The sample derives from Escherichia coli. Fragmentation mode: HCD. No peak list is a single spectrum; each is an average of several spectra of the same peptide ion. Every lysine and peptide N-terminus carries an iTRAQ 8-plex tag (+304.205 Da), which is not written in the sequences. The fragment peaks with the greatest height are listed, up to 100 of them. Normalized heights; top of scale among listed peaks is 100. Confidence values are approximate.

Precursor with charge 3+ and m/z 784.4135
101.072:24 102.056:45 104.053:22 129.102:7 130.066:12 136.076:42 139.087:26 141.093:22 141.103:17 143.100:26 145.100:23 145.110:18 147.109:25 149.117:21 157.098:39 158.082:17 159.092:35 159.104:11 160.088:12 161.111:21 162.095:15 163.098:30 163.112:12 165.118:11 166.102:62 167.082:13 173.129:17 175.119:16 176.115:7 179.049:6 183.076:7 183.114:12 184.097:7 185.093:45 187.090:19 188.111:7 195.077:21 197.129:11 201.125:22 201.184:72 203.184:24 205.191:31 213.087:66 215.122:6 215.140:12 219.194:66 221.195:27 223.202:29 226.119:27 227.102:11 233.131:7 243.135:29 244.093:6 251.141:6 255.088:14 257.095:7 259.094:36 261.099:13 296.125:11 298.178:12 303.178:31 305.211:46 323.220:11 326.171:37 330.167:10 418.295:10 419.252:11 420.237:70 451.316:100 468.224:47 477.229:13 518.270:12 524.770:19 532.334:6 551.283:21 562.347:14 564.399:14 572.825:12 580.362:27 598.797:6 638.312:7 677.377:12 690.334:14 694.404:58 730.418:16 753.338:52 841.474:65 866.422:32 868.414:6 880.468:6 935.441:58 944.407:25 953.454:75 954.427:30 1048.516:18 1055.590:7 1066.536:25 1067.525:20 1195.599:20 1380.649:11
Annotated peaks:
- 451.32: y1
- 580.36: y2
- 694.40: y3
- 841.47: y4
- 1055.59: y6
- 420.24: b1
- 551.28: b2
- 638.31: b3
- 753.34: b4
- 866.42: b5
- 953.45: b6
- 1066.54: b7
- 1195.60: b8
- 562.35: y2-18
- 677.38: y3-17
- 935.44: b6-18
- 1048.52: b7-18
- 1380.65: b10-17
- 330.17: internal SLE
- 102.06: E immonium
- 104.05: M immonium
- 305.21: tag ion
- 1067.53: b7+i
Likeliest peptide: N[Deamidated]MSDLSLETTLFNEK, probability 99%
Modified residues: deamidation on N1 | Monoisotopic mass: 2350.2188 Da | Intensity explained: 34% | Source protein: L-lactate dehydrogenase (lldD, P33232) | Location: 54-68 | Taxon: Escherichia coli